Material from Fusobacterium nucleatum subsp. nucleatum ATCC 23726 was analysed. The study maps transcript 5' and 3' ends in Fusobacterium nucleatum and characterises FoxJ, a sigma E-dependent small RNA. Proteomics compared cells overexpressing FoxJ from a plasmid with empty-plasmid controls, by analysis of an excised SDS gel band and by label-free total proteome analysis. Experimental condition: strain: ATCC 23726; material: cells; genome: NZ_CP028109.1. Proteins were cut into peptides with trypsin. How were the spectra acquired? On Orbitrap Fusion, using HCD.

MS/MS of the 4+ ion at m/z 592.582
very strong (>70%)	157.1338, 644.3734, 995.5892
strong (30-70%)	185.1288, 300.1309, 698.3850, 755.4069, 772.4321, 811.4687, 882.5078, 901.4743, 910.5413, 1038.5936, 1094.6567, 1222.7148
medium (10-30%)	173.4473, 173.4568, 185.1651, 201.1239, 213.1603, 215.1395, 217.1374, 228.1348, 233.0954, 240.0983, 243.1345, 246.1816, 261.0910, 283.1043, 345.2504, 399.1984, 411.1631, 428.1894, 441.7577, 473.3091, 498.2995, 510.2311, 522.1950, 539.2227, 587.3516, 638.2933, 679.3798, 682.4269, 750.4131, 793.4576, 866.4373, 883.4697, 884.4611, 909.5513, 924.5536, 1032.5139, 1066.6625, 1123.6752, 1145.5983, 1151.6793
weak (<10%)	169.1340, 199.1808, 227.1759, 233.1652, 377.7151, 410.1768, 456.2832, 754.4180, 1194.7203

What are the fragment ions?
- 246.1816: y2
- 345.2504: y3
- 473.3091: y4
- 587.3516: y5
- 644.3734: y6
- 772.4321: y7
- 901.4743: y8
- 1032.5139: y9
- 1145.5983: y10
- 185.1288: b2
- 882.5078: b8
- 441.7577: b8++
- 995.5892: b9
- 498.2995: b9++
- 1094.6567: b10
- 1222.7148: b11
- 456.2832: y4-NH3
- 755.4069: y7-NH3
- 883.4697: y8-H2O
- 157.1338: a2
- 1066.6625: a10
- 1194.7203: a11
- 185.1651: int LV-CO
- 213.1603: int LV
- 215.1395: int LE-CO
- 228.1348: int VQ
- 233.0954: int ME-CO
- 243.1345: int LE
- 261.0910: int ME
- 300.1309: int QGN
- 399.1984: int GNQV
- 428.1894: int QGNQ

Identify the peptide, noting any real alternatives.
ALEGLRLELVQLMEQGNQVVK (confident)